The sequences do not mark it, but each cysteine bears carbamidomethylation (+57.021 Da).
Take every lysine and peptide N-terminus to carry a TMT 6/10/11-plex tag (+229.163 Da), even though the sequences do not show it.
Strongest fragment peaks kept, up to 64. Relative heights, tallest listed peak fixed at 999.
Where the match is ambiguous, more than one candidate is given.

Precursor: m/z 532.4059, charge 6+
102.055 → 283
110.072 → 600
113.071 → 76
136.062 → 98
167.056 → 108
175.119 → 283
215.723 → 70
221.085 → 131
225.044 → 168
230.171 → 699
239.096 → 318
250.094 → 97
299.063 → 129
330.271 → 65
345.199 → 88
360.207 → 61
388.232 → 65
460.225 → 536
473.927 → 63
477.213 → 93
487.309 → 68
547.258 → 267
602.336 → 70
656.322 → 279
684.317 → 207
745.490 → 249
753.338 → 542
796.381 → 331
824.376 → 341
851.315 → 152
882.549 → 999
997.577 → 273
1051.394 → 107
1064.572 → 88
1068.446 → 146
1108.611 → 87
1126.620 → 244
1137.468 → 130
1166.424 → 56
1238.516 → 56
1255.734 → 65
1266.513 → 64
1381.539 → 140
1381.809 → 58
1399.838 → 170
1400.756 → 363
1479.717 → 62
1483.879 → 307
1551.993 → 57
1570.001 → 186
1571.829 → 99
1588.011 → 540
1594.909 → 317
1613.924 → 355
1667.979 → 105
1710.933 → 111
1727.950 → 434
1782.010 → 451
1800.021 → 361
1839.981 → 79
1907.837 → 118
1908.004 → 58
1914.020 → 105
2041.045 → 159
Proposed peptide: DDSHS(+79.97)AEDS(+79.97)EDEKEDHKNVR
Match probability: 0.99
Other contenders: none found
PTMs: phosphorylation on S5 and phosphorylation on S9; Elemental formula: C115[13C]12H202N33[15N]3O55P2; Theoretical neutral mass: 3188.3905 Da; Error: +0.4 ppm; Matched intensity: 60%; Protein's organism: Homo sapiens; Precursor neutral mass: 3188.392 Da
Peaks accounted for: imm(E) 102.055; imm(H) 110.072; y1 175.119; whole tag 230.171; b1 345.199; y3 388.232; b2 460.225; b7-H3PO4^2 477.213; int(EK) 487.309; b3 547.258; int(DEK) 602.336; a4 656.322; b4 684.317; y4 745.490; b5-H3PO4 753.338; b6-H3PO4 824.376; b5 851.315; y5 882.549; y6 997.577; b7 1051.394; b8-H3PO4 1068.446; y7-H2O 1108.611; y7 1126.620; b8 1166.424; y8 1483.879; y9-H2O 1594.909; y10-NH3 1710.933; y10 1727.950; y11-NH3 1839.981; y13-H3PO4 2041.045

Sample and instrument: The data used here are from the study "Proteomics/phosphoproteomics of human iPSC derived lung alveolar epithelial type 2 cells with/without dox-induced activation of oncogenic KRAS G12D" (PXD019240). The material is from Homo sapiens. Sample details: strain: iPSC line with NKX2-1 GFP and SFTPC tdTomato reporters; material: iPSC-derived alveolar epithelial type 2 cells; genotype: doxycycline-inducible KRAS G12D in AAVS1; extract: phosphopeptide enrichment; tmt mix: doxycycline vs vehicle. Peptides were produced with trypsin as the protease. Acquisition was done on Q Exactive HF-X. Fragments with a clear isotope pattern were recalculated as singly charged ions.